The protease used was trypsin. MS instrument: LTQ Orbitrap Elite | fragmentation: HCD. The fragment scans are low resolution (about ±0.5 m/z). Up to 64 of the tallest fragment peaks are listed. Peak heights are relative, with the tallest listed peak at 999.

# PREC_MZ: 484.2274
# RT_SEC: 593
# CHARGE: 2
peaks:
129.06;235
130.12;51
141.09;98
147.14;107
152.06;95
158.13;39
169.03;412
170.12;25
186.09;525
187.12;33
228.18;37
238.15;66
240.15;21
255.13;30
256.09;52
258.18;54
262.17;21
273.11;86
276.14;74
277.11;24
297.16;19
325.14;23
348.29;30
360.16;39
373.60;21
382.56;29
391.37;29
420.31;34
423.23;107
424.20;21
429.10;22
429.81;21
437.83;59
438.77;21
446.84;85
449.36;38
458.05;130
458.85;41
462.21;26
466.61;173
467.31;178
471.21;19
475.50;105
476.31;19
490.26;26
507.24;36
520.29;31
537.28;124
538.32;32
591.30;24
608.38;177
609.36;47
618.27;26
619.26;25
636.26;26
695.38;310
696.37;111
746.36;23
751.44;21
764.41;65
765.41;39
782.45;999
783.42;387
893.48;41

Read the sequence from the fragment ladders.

The precursor has m/z 484.2274 and charge 2+, which gives a neutral mass of 966.440 Da.

Reading the y ions from the C-terminus, with water plus a proton (19.018) as the start:
y1 147.14: +128.12 = K/Q
y2 276.14: +129.00 = E
y3 423.23: +147.09 = F
y4 537.28: +114.05 = N
y5 608.38: +71.10 = A
y6 695.38: +87.00 = S
y7 782.45: +87.07 = S
The last y ion falls 185.00 short of MH+, which corresponds to possibly A + N, or G + K/Q

b ions in order from the N-terminus, measured from a proton (1.007):
b2 186.09: +185.08 = possibly A + N, or G + K/Q
b3 273.11: +87.02 = S
b4 360.16: +87.05 = S

From these steps alone: <185.08>SSANFE(K/Q).

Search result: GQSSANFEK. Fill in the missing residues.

Gap 185.08 -> GQ (185.080)
The whole peptide comes to 966.441 Da, against 966.440 measured.

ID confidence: very strong, 99%
Annotation: y1+ +K (147.14), y2+ +E (276.14), y3+ +F (423.23), y4+ +N (537.28), y5+ +A (608.38), y6+ +S (695.38), y7+ +S (782.45), b2+ +GQ (186.09), b3+ +S (273.11), b4+ +S (360.16), y1-H2O+ (129.06), y2-H2O+ (258.18), y4-NH3+ (520.29), y5-NH3+ (591.30), y7-H2O+ (764.41), y8-NH3+ (893.48), y8-H2O++ (446.84), b2-NH3+ (169.03), b3-H2O+ (255.13), b3-NH3+ (256.09), a2+ (158.13), precursor-H2O++ (475.50), y3+ M+1 (424.20), y4+ M+1 (538.32), y5+ M+1 (609.36), y6+ M+1 (696.37), y7+ M+1 (783.42)